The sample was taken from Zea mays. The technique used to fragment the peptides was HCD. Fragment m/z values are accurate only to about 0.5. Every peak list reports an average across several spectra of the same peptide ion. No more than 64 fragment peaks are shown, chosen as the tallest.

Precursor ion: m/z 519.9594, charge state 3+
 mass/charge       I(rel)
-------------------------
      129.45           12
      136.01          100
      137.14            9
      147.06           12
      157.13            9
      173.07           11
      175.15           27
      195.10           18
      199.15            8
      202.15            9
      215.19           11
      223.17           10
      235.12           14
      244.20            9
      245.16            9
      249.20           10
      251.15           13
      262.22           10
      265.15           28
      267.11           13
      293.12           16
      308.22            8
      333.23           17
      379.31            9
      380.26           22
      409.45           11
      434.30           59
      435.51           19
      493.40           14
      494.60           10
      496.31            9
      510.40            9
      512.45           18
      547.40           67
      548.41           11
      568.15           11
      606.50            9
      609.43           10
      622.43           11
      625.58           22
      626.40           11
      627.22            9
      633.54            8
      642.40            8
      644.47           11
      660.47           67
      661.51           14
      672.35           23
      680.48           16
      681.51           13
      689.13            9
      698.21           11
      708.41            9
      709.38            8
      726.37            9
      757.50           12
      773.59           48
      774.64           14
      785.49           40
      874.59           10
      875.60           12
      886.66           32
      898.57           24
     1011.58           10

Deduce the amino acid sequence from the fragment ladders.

The neutral mass of the precursor (m/z 519.9594, 3+) is 1556.856 Da.

y ladder from the C-terminus, baseline water + proton = 19.018:
y1 175.15: +156.13 = R
y2 262.22: +87.07 = S
y3 333.23: +71.01 = A
y4 434.30: +101.07 = T
y5 547.40: +113.10 = L/I
y6 660.47: +113.07 = L/I
y7 773.59: +113.12 = L/I
y8 886.66: +113.07 = L/I
Subtracting the last y ion from MH+: 671.20 = residues not identified by this step

b-ion series, N-terminus onward, starting at 1.007 (a proton):
b2 293.12: +292.11 = possibly E + Y (order not shown)
b? 672.35: +379.23 = residues not identified by this step
b? 785.49: +113.14 = L/I
b? 898.57: +113.08 = L/I
b? 1011.58: +113.01 = L/I

What the steps support is [292.11 Da][379.23 Da]LLLLTASR; they leave the rest open. L stands for leucine or isoleucine, which have the same mass.

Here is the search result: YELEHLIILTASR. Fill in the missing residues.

292.11 = YE (calculated 292.106)
379.23 = LEH (calculated 379.186)
Total: 1556.856 Da calculated, 1556.856 Da from the precursor.

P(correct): 0.99
Ion assignments: 136.01 Y immonium, 157.13 y1-H2O, 175.15 y1, 244.20 y2-H2O, 262.22 y2, 265.15 a2, 293.12 b2, 333.23 y3, 434.30 y4, 512.45 y9++, 547.40 y5, 548.41 y5 M+1, 633.54 y11++, 660.47 y6, 661.51 y6 M+1, 672.35 b5, 698.21 y12++, 773.59 y7, 774.64 y7 M+1, 785.49 b6, 886.66 y8, 898.57 b7, 1011.58 b8